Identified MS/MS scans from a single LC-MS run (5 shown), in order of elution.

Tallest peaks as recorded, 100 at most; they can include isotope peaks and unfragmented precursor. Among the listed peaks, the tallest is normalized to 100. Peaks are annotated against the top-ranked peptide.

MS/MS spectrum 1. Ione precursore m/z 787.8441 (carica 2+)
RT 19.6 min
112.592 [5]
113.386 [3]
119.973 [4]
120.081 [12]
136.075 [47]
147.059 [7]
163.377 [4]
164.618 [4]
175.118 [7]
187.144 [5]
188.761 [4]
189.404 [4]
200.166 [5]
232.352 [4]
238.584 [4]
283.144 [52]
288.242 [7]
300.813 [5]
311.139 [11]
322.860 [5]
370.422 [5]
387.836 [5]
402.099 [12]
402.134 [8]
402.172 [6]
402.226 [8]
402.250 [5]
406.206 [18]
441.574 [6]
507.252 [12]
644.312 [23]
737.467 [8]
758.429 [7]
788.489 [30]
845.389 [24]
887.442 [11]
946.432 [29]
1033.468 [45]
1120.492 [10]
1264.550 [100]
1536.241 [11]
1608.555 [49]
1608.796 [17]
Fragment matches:
immonium F 120.081
immonium Y 136.075
y1 175.118
a2 283.144
b2 311.139
y4 406.206
y5 507.252
y6 644.312
y8 845.389
y9 946.432
y10 1033.468
y11 1120.492
y13 1264.550
Interpretation: YFSGSSTNSHTGSSR (0.99)
Modifications: none; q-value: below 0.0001; Precursor neutral mass: 1573.674 Da

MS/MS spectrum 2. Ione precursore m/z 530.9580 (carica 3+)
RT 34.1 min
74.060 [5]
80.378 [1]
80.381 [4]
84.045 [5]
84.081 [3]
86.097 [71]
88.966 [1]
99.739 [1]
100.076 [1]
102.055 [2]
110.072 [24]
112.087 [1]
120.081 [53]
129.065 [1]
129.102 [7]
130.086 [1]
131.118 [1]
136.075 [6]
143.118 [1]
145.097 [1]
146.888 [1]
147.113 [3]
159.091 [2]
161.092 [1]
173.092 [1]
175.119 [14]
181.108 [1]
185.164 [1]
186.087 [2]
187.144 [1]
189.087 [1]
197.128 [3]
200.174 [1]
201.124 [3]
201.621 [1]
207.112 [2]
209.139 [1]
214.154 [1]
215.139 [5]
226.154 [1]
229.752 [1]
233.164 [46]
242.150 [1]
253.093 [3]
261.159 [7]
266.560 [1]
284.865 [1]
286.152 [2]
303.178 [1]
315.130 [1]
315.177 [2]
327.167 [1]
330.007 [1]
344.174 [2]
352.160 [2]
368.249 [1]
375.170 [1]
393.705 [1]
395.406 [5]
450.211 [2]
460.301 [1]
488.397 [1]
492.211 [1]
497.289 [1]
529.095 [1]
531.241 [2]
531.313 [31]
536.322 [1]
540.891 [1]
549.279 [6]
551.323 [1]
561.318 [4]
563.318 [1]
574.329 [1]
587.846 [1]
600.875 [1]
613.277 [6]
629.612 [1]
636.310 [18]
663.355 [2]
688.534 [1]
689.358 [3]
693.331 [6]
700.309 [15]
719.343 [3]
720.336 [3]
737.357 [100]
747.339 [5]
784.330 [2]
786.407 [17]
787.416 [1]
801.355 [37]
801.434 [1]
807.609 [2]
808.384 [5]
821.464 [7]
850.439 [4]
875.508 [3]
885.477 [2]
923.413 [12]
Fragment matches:
immonium Q-NH3 84.045
immonium K-NH3 84.081
immonium L/I 86.097
immonium H 110.072
immonium R-NH3 112.087
y1 175.119
a2 214.154
b2 242.150
internal-VDH 352.160
y7++ 393.705
b5-H2O 551.323
y5 574.329
b12-NH3++ 636.310
y6 689.358
y7 786.407
y7 13C 787.416
y8 885.477
Interpretation: QIIVDHVPDDGVKR (0.90)
Modifications: none; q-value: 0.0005; Precursor neutral mass: 1589.852 Da
Probably co-isolated: FITSYM[+15.9949]QR (2+), giving b2 261.159, y2 303.178, y3 450.211, y4 613.277, y5 700.309, y6 801.355

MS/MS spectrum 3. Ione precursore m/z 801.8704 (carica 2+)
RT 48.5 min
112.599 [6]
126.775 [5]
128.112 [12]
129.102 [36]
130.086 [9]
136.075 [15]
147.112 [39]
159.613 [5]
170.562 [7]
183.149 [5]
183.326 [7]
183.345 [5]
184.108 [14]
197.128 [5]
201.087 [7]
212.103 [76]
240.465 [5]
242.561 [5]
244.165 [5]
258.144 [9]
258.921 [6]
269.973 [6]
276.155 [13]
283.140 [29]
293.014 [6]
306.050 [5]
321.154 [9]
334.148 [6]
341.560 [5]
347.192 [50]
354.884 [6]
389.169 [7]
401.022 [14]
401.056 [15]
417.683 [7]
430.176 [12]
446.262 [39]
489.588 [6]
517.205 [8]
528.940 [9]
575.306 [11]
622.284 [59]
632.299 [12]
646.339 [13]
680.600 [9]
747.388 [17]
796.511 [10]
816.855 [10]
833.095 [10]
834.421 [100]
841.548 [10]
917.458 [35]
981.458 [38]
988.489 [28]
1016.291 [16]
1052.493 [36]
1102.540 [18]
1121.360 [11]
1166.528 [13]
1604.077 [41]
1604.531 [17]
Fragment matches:
y1-H2O 129.102
y1-NH3 130.086
y1 147.112
internal-PN-CO 184.108
internal-AE 201.087
internal-PN 212.103
y2-H2O 258.144
y2 276.155
internal-PNA 283.140
y3 347.192
internal-STAE 389.169
internal-PNAM[+15.9949] 430.176
y4 446.262
internal-PNAM[+15.9949]S 517.205
y5 575.306
b6 622.284
y12++ 632.299
y6 646.339
y7 747.388
y8 834.421
y9-CH4SO 917.458
y9 981.458
y10-CH4SO 988.489
y10 1052.493
y11-CH4SO 1102.540
y11 1166.528
Interpretation: [-17.0265]-QDLPNAM[+15.9949]STAEVAEK (0.99)
Modifications: cyclisation to pyroglutamate on the N-terminus and oxidation on M7; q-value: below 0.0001; Precursor neutral mass: 1601.726 Da

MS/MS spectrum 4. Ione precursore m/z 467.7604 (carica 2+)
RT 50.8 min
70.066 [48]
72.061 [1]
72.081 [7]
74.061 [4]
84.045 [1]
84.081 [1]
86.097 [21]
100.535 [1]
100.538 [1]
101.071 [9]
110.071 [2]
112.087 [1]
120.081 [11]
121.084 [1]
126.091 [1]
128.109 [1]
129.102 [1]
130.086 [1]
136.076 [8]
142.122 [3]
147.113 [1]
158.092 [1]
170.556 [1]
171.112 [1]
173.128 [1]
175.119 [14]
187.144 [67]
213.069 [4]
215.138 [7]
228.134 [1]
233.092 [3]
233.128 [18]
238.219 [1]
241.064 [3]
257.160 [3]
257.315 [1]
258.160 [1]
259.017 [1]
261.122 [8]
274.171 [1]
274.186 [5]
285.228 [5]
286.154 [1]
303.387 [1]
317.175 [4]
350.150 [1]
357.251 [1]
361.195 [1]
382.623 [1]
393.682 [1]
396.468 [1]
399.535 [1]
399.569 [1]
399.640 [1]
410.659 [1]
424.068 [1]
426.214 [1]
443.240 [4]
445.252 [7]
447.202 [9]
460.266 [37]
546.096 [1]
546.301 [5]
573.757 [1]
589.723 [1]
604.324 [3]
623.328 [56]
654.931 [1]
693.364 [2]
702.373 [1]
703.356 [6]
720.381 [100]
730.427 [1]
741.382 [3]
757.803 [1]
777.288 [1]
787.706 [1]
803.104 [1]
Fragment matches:
immonium P 70.066
immonium V 72.081
a1 74.061
immonium L/I 86.097
immonium R-NH3 112.087
immonium Y 136.076
y1-NH3 158.092
y1 175.119
a2 187.144
b2 215.138
internal-PY-CO 233.128
y2-NH3 257.160
internal-WV-CO 258.160
internal-PY 261.122
y2 274.186
internal-WV 286.154
internal-YW 350.150
y3-NH3 443.240
internal-PYW 447.202
y3 460.266
y4 623.328
y5-NH3 703.356
y5 720.381
Interpretation: TLPYWVR (0.99)
Modifications: none; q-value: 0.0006; Precursor neutral mass: 933.506 Da

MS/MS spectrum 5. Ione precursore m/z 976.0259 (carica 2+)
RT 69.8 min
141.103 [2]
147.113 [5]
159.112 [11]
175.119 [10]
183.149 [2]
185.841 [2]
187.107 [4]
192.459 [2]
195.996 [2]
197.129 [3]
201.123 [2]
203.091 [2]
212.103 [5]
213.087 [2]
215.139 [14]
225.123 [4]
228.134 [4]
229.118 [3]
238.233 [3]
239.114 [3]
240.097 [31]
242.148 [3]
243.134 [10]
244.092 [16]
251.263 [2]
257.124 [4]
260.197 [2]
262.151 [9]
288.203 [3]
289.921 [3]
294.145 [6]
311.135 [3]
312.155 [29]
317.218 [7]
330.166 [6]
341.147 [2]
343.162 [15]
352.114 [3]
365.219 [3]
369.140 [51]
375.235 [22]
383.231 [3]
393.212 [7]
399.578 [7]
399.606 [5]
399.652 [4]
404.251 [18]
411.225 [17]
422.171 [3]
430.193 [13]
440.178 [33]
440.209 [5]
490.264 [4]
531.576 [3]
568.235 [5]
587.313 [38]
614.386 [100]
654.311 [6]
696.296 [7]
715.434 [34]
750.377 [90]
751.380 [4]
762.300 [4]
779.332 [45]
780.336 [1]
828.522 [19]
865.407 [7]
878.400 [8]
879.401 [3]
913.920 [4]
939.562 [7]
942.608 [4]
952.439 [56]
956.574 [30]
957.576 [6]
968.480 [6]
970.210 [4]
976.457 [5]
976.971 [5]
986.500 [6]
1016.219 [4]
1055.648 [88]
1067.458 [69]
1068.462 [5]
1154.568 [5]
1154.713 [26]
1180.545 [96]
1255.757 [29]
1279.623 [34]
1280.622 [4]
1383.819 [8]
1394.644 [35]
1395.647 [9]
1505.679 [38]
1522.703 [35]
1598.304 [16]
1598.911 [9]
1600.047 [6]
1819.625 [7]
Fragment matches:
y1 147.113
a2 212.103
b2 240.097
y2 260.197
y3 317.218
a3 341.147
b3-NH3 352.114
b3 369.140
y4 404.251
b4-H2O 422.171
b4 440.178
b5 568.235
y6 614.386
b6 696.296
y7 715.434
b7-H2O 779.332
b7-H2O 13C 780.336
y8 828.522
b8-H2O 878.400
b8-H2O 13C 879.401
y9 956.574
y9 13C 957.576
y10 1055.648
y11 1154.713
y12 1255.757
y13 1383.819
Interpretation: [-17.0265]-QQEAQQTVVQLTPISGLK (0.99)
Modifications: cyclisation to pyroglutamate on the N-terminus; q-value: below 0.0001; Precursor neutral mass: 1950.037 Da
Probably co-isolated: ELSVQDVIDSDYPDISR (2+), giving y1 175.119, b2 243.134, y2 262.151, b3 330.166, y3 375.235, y4 490.264, y5 587.313, y6 750.377, y7 865.407, y8 952.439, y9 1067.458, y10 1180.545, y11 1279.623, y12 1394.644, y13 1522.703

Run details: Species of origin: Schistosoma mansoni. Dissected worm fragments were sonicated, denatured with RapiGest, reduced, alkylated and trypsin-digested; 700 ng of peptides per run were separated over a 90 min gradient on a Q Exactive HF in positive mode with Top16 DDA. Sample details: material: esophageal fragment of adult worm; time: adult, 45 days after mouse infection. For digestion, trypsin was used. The mass spectrometer used for acquisition was Q Exactive HF.